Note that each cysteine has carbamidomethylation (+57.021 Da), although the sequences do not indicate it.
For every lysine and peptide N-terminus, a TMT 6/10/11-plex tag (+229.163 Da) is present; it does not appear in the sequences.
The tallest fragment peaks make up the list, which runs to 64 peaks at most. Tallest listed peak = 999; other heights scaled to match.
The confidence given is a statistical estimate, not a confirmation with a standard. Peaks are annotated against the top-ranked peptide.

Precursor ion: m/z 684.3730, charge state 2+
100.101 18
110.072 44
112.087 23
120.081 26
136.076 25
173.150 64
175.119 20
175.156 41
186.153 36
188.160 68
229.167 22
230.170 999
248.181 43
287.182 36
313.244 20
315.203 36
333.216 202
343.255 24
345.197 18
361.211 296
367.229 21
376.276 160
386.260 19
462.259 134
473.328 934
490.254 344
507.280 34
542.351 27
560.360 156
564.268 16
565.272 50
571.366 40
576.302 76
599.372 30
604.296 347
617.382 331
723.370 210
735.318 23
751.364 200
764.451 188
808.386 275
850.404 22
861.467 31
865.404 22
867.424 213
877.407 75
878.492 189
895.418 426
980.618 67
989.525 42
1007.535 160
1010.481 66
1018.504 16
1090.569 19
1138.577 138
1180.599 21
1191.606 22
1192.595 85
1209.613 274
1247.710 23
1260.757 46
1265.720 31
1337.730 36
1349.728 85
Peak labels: {"120.081": "imm(F)", "230.170": "tag ion", "333.216": "a1", "361.211": "b1", "376.276": "y1", "462.259": "a2", "473.328": "y2", "490.254": "b2", "542.351": "y3-H2O", "560.360": "y3", "576.302": "a3", "599.372": "y4-H2O", "604.296": "b3", "617.382": "y4", "723.370": "a4", "751.364": "b4", "764.451": "y5", "808.386": "b5", "861.467": "y6-NH3", "867.424": "a6", "877.407": "b6-H2O", "878.492": "y6", "895.418": "b6", "989.525": "y7-H2O", "1007.535": "y7"}
Sequences that fit:
  MENFGSPK (confident, 99%)
Modifications: only the fixed ones
Elemental formula: C55[13C]8H100N12[15N]2O17S
Calculated monoisotopic mass: 1366.7321 Da
Precursor mass error: -0.5 ppm
Intensity explained: 78%
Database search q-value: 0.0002
Neutral mass: 1366.731 Da
Residues whose order the peaks leave open: none

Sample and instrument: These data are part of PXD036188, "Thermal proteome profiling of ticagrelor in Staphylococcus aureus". This one is from Staphylococcus aureus. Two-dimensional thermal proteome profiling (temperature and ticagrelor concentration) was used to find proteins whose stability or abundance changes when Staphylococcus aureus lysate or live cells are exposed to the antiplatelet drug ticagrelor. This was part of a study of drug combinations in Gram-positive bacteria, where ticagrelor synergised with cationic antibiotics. Sample details: tmt mix: ticagrelor doses and temperatures (2D thermal proteome profiling). Enzyme: trypsin. The mass spectrometer used for acquisition was Q Exactive.